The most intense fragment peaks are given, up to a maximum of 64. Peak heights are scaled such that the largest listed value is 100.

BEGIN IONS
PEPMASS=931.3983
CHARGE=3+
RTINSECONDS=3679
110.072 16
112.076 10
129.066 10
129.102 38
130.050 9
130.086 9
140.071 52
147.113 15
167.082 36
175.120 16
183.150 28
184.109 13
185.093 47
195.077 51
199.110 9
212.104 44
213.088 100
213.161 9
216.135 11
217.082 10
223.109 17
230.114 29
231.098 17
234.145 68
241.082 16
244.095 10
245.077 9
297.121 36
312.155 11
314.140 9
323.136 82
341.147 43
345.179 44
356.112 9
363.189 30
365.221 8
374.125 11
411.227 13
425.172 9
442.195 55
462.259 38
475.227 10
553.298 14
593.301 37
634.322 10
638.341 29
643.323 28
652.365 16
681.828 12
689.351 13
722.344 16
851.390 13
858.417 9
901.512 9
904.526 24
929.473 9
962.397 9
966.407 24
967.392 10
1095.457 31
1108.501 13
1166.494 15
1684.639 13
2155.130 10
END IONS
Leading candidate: ETQTPLATHQSEEDEEDEEMVESK at M+1 0.90
Modified residues: none
Organism: Homo sapiens
Observed mass: 2791.173 Da (M+1 peak)
Order not fixed by the main ion series: E1-T2, Q3-T4, P5-Q10, S11-E15
Fragment annotation: 213.09 [b2-H2O]; 234.15 [y2]; 442.20 [b4-H2O]; 212.10 [internal TQ-H2O]; 345.18 [y3-H2O]; 341.15 [b3-H2O]; 129.10 [y1-H2O]; 462.26 [y4]; 593.30 [y5]; 1095.46 [y9]; 363.19 [y3]; 230.11 [internal TQ]; 966.41 [y8]; 231.10 [b2]; 110.07 [imm(H)]; 722.34 [y6]; 1166.49 [y20++]; 147.11 [y1]; 1684.64 [y14]; 851.39 [y7]; 216.14 [y2-H2O]; 217.08 [internal SE]; 130.09 [y1-NH3]; 962.40 [b17-NH3++]; 199.11 [internal TP]; 245.08 [internal ED]

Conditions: The sample is from Homo sapiens. The peptides come from proteins digested with trypsin. Peptides were fragmented with HCD.